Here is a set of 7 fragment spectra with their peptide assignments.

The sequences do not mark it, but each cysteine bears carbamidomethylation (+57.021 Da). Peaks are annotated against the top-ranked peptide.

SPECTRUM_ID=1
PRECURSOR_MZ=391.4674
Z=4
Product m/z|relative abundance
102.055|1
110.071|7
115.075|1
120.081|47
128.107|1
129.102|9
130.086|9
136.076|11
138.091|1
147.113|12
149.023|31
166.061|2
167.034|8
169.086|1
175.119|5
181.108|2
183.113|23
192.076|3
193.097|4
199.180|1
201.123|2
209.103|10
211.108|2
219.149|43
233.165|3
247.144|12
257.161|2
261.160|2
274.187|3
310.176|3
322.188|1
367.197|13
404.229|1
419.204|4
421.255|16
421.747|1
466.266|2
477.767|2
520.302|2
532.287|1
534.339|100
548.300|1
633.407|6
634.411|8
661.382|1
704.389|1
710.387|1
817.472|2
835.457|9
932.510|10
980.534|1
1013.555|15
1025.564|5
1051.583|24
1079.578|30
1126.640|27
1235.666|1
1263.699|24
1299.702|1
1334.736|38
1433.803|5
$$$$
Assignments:
147.113: y1 +K
310.176: y2 +Y
367.197: y3 +G
466.266: y4 +V
710.387: y6 +PF
1013.555: y8 +FR
1126.640: y9 +I
1263.699: y10 +H
1334.736: y11 +A
1433.803: y12 +V
129.102: y1-H2O
130.086: y1-NH3
211.108: b2-H2O
419.204: b4-H2O
532.287: b5-H2O
835.457: b7-H2O
932.510: b8-H2O
1079.578: b9-H2O
1235.666: b11-H2O
102.055: a1
201.123: a2
181.108: int(AH-CO)
209.103: int(AH)
219.149: int(FV-CO)
233.165: int(IF-CO)
247.144: int(FV)
261.160: int(IF)
322.188: int(AHI)
421.255: int(VAHI)
548.300: int(FRPF)
110.071: imm H
120.081: imm F
136.076: imm Y
Proposed sequence: EVAHIFRPFVGYK
Conf.: very high, 99%

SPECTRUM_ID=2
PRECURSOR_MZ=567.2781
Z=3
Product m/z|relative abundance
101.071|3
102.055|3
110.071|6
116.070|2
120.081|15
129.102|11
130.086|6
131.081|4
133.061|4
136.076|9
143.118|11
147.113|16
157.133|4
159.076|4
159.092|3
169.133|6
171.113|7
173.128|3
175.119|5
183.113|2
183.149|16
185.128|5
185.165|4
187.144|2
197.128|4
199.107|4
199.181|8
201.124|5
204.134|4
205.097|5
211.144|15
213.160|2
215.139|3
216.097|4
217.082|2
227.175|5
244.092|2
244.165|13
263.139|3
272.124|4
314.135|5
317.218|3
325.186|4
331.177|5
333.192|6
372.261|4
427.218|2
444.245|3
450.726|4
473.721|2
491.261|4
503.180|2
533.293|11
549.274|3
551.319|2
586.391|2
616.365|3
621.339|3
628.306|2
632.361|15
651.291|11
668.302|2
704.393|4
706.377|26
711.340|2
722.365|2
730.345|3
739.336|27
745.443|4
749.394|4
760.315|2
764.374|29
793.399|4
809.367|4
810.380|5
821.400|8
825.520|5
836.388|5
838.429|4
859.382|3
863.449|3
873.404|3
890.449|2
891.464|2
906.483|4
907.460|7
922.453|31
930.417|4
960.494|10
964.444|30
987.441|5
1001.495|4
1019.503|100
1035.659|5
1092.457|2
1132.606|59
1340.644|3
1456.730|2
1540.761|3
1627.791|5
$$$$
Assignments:
147.113: y1 +K
204.134: y2 +G
317.218: y3 +L
533.293: y5 +SE
632.361: y6 +V
745.443: y7 +I
1456.730: y14
244.092: b2 +NE
129.102: y1-H2O
130.086: y1-NH3
216.097: a2
102.055: imm E
110.071: imm H
Proposed sequence: NEGEHSEATIVSELGK
Conf.: high, 90%
Likely also present: ASISHDQPVLCSAWK, 3+, precursor 566.95. Ions: b2 159.076, y2 333.192, y4 491.261, y5 651.291, b7 739.336, y6 764.374, b8 836.388, y7 863.449, y8 960.494, y11 1340.644, y13 1540.761, y14 1627.791

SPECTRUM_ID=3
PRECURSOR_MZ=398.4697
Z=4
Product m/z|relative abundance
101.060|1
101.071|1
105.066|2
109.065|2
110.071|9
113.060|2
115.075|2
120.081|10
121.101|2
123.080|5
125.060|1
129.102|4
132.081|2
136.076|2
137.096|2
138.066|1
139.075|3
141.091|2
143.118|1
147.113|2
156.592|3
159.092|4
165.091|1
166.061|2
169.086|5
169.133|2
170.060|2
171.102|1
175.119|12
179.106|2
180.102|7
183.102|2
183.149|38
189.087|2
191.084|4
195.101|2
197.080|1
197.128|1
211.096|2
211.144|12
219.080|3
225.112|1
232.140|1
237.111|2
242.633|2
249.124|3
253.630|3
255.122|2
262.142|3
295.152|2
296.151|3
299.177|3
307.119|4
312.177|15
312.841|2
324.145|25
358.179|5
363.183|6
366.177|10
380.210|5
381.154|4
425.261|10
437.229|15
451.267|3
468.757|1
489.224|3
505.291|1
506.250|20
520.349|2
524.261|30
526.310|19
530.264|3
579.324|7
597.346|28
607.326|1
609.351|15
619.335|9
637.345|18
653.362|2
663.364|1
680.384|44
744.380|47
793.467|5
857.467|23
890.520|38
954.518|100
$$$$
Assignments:
175.119: y1 +R
312.177: y2 +H
156.592: y2^2+
425.261: y3 +L
526.310: y4 +T
597.346: y5 +A
299.177: y5^2+
744.380: y6 +M(+15.99)
857.467: y7 +I
954.518: y8 +P
324.145: b2 +WH
437.229: b3 +L
524.261: b4 +S
637.345: b5 +L
295.152: y2-NH3
680.384: y6-CH4SO
793.467: y7-CH4SO
890.520: y8-CH4SO
468.757: y8-H2O^2+
506.250: b4-H2O
253.630: b4-H2O^2+
619.335: b5-H2O
296.151: a2
609.351: a5
183.149: int(LP-CO)
191.084: int(M(+15.99)A-CO)
211.144: int(LP)
219.080: int(M(+15.99)A)
358.179: int(PIM(+15.99))
451.267: int(HLSL)
530.264: int(PIM(+15.99)AT)
110.071: imm H
159.092: imm W
Proposed sequence: WHLSLPIM(+15.99)ATLHR
Conf.: very high, 99%

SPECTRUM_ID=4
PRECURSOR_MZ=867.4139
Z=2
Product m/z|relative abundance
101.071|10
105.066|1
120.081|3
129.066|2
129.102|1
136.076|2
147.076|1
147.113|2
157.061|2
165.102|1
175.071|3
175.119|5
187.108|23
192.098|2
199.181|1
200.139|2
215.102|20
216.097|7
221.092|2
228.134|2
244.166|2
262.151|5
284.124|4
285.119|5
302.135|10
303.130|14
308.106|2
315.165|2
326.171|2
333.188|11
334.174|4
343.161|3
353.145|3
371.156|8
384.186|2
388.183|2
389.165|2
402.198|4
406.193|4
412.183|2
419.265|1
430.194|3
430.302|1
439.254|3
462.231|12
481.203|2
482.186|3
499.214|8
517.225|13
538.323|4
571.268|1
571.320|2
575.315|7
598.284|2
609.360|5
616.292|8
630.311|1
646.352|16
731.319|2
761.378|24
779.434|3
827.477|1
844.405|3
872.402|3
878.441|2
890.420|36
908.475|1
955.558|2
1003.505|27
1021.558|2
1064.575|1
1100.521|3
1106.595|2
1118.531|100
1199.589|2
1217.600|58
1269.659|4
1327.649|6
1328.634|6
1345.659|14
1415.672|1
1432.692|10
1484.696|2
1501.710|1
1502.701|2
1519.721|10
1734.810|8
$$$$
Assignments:
175.119: y1 +R
262.151: y2 +S
333.188: y3 +A
462.231: y4 +E
575.315: y5 +L
646.352: y6 +A
761.378: y7 +D
890.420: y8 +E
1003.505: y9 +L
1118.531: y10 +D
1217.600: y11 +V
1345.659: y12 +Q
1432.692: y13 +S
1519.721: y14 +S
215.102: b2 +DV
302.135: b3 +S
389.165: b4 +S
517.225: b5 +Q
616.292: b6 +V
731.319: b7 +D
844.405: b8 +L
872.402: y8-H2O
1100.521: y10-H2O
1199.589: y11-H2O
1327.649: y12-H2O
1328.634: y12-NH3
1415.672: y13-NH3
1501.710: y14-H2O
1502.701: y14-NH3
284.124: b3-H2O
371.156: b4-H2O
499.214: b5-H2O
598.284: b6-H2O
187.108: a2
147.076: int(SS-CO)
157.061: int(SS-H2O)
175.071: int(SS)
200.139: int(QV-CO)
216.097: int(SQ)
228.134: int(QV)
285.119: int(SSQ-H2O)
303.130: int(SSQ)
315.165: int(SQV)
343.161: int(QVD)
402.198: int(VSSQ)
430.194: int(SQVD)
101.071: imm Q
Proposed sequence: DVSSQVDLEDALEASR
Conf.: very high, 99%

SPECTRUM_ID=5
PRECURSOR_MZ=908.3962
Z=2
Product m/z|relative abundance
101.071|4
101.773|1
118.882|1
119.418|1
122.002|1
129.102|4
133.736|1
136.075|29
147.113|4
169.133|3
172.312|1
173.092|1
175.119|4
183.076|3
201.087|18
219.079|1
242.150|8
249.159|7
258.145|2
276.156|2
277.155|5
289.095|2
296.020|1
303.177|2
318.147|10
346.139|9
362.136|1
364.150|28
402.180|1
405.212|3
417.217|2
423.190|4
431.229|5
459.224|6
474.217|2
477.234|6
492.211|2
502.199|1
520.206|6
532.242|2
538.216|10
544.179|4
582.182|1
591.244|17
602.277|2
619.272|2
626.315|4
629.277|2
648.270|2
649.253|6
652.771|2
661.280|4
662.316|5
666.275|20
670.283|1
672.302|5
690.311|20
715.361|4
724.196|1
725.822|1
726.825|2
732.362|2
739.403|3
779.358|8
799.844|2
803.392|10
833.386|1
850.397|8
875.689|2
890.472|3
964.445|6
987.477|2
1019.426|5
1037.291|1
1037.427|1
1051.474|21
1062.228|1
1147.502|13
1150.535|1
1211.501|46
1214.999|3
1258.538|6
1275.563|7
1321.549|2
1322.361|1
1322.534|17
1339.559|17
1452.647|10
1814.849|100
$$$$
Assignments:
147.113: y1 +K
276.156: y2 +E
423.190: y3 +M(+15.99)
538.216: y4 +D
666.275: y5 +Q
779.358: y6 +I
850.397: y7 +A
964.445: y8 +N
1051.474: y9 +S
1211.501: y10 +C
1339.559: y11 +Q
670.283: y11^2+
1452.647: y12 +L
726.825: y12^2+
201.087: b2 +EA
364.150: b3 +Y
477.234: b4 +L
1037.427: b9
129.102: y1-H2O
258.145: y2-H2O
474.217: y4-CH4SO
520.206: y4-H2O
602.277: y5-CH4SO
648.270: y5-H2O
649.253: y5-NH3
715.361: y6-CH4SO
987.477: y9-CH4SO
1147.502: y10-CH4SO
1275.563: y11-CH4SO
1321.549: y11-H2O
1322.534: y11-NH3
661.280: y11-H2O^2+
799.844: y13-NH3^2+
183.076: b2-H2O
346.139: b3-H2O
459.224: b4-H2O
1019.426: b9-H2O
173.092: a2
242.150: int(LQ)
249.159: int(YL-CO)
277.155: int(YL)
289.095: int(QC)
402.180: int(LQC)
405.212: int(YLQ)
101.071: imm Q
136.075: imm Y
Proposed sequence: EAYLQCSNAIQDM(+15.99)EK
Conf.: very high, 99%

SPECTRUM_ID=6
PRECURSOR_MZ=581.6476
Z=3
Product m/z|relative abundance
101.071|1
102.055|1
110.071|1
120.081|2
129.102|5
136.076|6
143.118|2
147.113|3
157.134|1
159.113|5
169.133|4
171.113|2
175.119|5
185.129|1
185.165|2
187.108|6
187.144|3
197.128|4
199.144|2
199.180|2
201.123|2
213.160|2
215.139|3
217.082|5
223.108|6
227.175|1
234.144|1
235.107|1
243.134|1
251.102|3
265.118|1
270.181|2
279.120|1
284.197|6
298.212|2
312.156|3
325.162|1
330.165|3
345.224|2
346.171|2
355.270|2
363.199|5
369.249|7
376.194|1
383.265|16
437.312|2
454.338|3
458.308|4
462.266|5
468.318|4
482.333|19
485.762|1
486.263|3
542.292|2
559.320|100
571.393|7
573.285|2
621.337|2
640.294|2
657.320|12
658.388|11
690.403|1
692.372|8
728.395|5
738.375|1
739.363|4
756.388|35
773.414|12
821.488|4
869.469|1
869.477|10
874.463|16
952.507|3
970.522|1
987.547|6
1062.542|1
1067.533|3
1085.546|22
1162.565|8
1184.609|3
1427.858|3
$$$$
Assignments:
175.119: y1 +R
363.199: y3 +TS
462.266: y4 +V
559.320: y5 +P
658.388: y6 +V
773.414: y7 +D
874.463: y8 +T
987.547: y9 +I
657.320: b6
756.388: b7 +V
869.469: b8 +I
970.522: b9 +T
485.762: b9^2+
1085.546: b10 +D
1184.609: b11 +V
346.171: y3-NH3
542.292: y5-NH3
640.294: b6-NH3
738.375: b7-H2O
739.363: b7-NH3
952.507: b9-H2O
1067.533: b10-H2O
728.395: a7
169.133: int(VP-CO)
185.165: int(VI-CO)
187.144: int(IT-CO)
197.128: int(VP)
201.123: int(VT)
213.160: int(VI)
215.139: int(IT)
217.082: int(TD)
243.134: int(LE)
270.181: int(GVI)
312.156: int(DVP)
330.165: int(ITD)
102.055: imm E
Proposed sequence: KLEDNGVITDVPVTSR
Conf.: very high, 99%

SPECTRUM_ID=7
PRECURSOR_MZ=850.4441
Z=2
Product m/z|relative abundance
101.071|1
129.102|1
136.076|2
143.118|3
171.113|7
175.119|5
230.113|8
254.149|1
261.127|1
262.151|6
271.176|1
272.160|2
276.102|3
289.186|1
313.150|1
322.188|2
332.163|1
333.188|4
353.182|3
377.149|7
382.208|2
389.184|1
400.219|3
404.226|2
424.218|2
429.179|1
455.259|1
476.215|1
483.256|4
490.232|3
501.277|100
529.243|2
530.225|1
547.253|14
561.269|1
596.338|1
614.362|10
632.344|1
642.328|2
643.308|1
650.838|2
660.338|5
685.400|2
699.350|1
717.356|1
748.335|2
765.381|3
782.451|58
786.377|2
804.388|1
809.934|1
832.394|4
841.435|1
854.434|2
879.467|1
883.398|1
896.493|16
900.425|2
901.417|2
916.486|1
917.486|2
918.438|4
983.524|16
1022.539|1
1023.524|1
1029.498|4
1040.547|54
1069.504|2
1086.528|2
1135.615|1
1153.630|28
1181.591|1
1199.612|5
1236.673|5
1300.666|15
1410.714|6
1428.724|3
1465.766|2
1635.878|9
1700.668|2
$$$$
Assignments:
175.119: y1 +R
262.151: y2 +S
333.188: y3 +A
404.226: y4 +A
501.277: y5 +P
614.362: y6 +L
685.400: y7 +A
782.451: y8 +P
896.493: y9 +N
983.524: y10 +S
1040.547: y11 +G
1153.630: y12 +L
1300.666: y13 +M(+15.99)
650.838: y13^2+
1428.724: y14 +Q
171.113: b2 +AV
272.160: b3 +T
400.219: b4 +Q
547.253: b5 +M(+15.99)
660.338: b6 +L
717.356: b7 +G
804.388: b8 +S
918.438: b9 +N
1086.528: b11 +PA
1199.612: b12 +L
879.467: y9-NH3
483.256: y10-H2O^2+
1022.539: y11-H2O
1023.524: y11-NH3
1135.615: y12-H2O
1236.673: y13-CH4SO
1410.714: y14-H2O
1465.766: y15-CH4SO
254.149: b3-H2O
382.208: b4-H2O
529.243: b5-H2O
530.225: b5-NH3
596.338: b6-CH4SO
642.328: b6-H2O
643.308: b6-NH3
699.350: b7-H2O
786.377: b8-H2O
854.434: b9-CH4SO
900.425: b9-H2O
1069.504: b11-NH3
1181.591: b12-H2O
143.118: a2
632.344: a6
841.435: parent-H2O^2+
230.113: int(TQ)
261.127: int(M(+15.99)L)
276.102: int(QM(+15.99))
377.149: int(TQM(+15.99))
389.184: int(QM(+15.99)L)
476.215: int(VTQM(+15.99))
490.232: int(TQM(+15.99)L)
101.071: imm Q
Proposed sequence: AVTQM(+15.99)LGSNPALPAASR
Conf.: very high, 99%

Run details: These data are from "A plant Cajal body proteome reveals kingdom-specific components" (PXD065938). Sampled organism(s): Nicotiana benthamiana. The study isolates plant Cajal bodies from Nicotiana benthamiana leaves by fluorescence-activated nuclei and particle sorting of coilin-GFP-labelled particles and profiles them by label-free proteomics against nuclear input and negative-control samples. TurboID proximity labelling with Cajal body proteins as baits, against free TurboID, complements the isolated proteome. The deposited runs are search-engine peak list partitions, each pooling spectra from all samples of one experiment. Digestion: trypsin. Fragments with a clear isotope pattern were recalculated as singly charged ions.